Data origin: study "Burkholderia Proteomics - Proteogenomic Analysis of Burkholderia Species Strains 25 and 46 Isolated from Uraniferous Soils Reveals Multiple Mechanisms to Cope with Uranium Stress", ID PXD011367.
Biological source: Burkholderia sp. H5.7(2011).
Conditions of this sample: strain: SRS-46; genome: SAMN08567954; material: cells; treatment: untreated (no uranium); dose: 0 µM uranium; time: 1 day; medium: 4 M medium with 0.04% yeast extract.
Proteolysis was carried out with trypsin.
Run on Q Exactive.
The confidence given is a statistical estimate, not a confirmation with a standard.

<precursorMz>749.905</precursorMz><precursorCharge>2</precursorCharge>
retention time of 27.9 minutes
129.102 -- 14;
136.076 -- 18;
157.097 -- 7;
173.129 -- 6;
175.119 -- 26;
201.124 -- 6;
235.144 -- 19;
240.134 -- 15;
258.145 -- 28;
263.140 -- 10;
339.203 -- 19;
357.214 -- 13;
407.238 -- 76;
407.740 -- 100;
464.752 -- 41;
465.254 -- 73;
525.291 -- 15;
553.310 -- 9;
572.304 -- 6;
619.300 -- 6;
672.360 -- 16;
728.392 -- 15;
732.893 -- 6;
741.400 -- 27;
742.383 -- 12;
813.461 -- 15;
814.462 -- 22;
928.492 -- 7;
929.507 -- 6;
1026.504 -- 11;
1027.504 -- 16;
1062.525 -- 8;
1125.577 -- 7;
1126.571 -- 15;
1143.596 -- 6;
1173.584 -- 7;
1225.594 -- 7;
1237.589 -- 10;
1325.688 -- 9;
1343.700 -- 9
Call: GVTVVDDGTLPNRR
Confidence: high
Elemental formula: C62H107N21O22; Theoretical neutral mass: 1497.7900 Da; Intensity explained: 40%; Precursor neutral mass: 1497.795 Da
What each peak is: 129.10 -> a2, 157.10 -> b2, 173.13 -> int VT-CO, 175.12 -> y1, 201.12 -> int VT, 240.13 -> b3-H2O, 258.15 -> b3, 339.20 -> b4-H2O, 357.21 -> b4, 407.24 -> y7++, 464.75 -> y8++, 525.29 -> y4-NH3, 928.49 -> y8, 1026.50 -> y9-NH3, 1325.69 -> y12-NH3